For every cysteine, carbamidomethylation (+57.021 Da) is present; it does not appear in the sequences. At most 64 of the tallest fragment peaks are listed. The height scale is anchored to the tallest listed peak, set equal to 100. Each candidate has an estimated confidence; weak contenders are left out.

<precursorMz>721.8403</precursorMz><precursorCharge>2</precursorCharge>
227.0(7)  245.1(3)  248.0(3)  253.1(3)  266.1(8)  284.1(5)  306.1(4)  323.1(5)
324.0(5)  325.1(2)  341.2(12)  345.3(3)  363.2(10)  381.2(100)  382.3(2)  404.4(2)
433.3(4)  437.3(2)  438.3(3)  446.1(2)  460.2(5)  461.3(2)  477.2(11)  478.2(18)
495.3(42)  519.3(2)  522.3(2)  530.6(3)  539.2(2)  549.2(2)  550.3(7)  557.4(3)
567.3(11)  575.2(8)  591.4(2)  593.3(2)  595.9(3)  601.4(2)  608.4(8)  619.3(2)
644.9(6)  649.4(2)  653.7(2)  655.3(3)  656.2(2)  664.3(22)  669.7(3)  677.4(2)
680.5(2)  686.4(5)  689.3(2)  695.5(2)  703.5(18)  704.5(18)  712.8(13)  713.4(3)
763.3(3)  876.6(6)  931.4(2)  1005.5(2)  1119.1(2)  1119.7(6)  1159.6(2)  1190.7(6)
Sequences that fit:
- DHANELNHEVEK[+8.0142] - 99%
Elemental formula: C53[13C]6H91N17[15N]2O23 | Monoisotopic mass: 1441.6677 Da | Bonds covered: 8 of 11 | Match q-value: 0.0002 | Taxon: Staphylococcus aureus | Residues the ladder does not order: H8-V10, E11-K12
Identified fragments:
227.0(7) [?]  245.1(3) [?]  248.0(3) [?]  253.1(3) [b(2)]  266.1(8) [y(2)-H2O]  284.1(5) [y(2)]  306.1(4) [b(3)-H2O]  323.1(5) [?]
324.0(5) [?]  325.1(2) [?]  341.2(12) [?]  345.3(3) [?]  363.2(10) [?]  381.2(100) [?]  382.3(2) [?]  404.4(2) [?]
433.3(4) [?]  437.3(2) [?]  438.3(3) [b(4)]  446.1(2) [?]  460.2(5) [?]  461.3(2) [?]  477.2(11) [?]  478.2(18) [?]
495.3(42) [y(4)-NH3]  519.3(2) [?]  522.3(2) [?]  530.6(3) [?]  539.2(2) [a(5)]  549.2(2) [b(5)-H2O]  550.3(7) [b(5)-NH3]  557.4(3) [?]
567.3(11) [b(5)]  575.2(8) [?]  591.4(2) [?]  593.3(2) [?]  595.9(3) [y(10)^2+]  601.4(2) [?]  608.4(8) [?]  619.3(2) [?]
644.9(6) [?]  649.4(2) [y(5)]  653.7(2) [?]  655.3(3) [?]  656.2(2) [?]  664.3(22) [y(11)^2+]  669.7(3) [?]  677.4(2) [?]
680.5(2) [?]  686.4(5) [?]  689.3(2) [?]  695.5(2) [?]  703.5(18) [?]  704.5(18) [?]  712.8(13) [parent-H2O^2+]  713.4(3) [?]
763.3(3) [y(6)]  876.6(6) [y(7)]  931.4(2) [?]  1005.5(2) [?]  1119.1(2) [?]  1119.7(6) [y(9)]  1159.6(2) [b(10)]  1190.7(6) [y(10)]

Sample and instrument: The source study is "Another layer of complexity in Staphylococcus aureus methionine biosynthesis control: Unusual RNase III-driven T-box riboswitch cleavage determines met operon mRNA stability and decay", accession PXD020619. Species sampled: Staphylococcus aureus subsp. aureus str. Newman. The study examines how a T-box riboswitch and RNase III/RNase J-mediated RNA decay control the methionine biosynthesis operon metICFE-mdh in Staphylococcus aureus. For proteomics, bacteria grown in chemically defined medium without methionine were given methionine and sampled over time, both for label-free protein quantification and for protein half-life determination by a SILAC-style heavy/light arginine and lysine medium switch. Proteins were subjected to digestion with trypsin. Note that fragmentation was by CID. Fragment m/z values are accurate only to about 0.5.